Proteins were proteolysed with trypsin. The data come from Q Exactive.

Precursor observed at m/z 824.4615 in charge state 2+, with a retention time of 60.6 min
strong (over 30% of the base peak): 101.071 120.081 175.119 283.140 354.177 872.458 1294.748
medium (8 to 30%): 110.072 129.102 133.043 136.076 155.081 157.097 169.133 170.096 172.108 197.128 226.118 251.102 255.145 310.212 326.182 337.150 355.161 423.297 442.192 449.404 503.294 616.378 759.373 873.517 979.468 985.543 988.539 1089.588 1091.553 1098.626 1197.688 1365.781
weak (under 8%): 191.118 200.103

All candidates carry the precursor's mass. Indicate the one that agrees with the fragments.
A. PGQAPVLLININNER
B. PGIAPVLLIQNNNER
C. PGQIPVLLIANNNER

A

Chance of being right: 99%
Peak identities: 1294.748 (y11) | 283.140 (b3) | 101.071 (Imm-Q) | 354.177 (b4) | 175.119 (y1) | 872.458 (y7) | 985.543 (y8) | 255.145 (a3) | 1098.626 (y9) | 759.373 (y6) | 155.081 (b2) | 172.108 (QA-CO internal) | 1365.781 (y12) | 197.128 (PV internal) | 310.212 (PVL internal) | 326.182 (a4) | 169.133 (PV-CO internal) | 337.150 (b4-NH3) | 423.297 (PVLL internal) | 1197.688 (y10) | 200.103 (QA internal)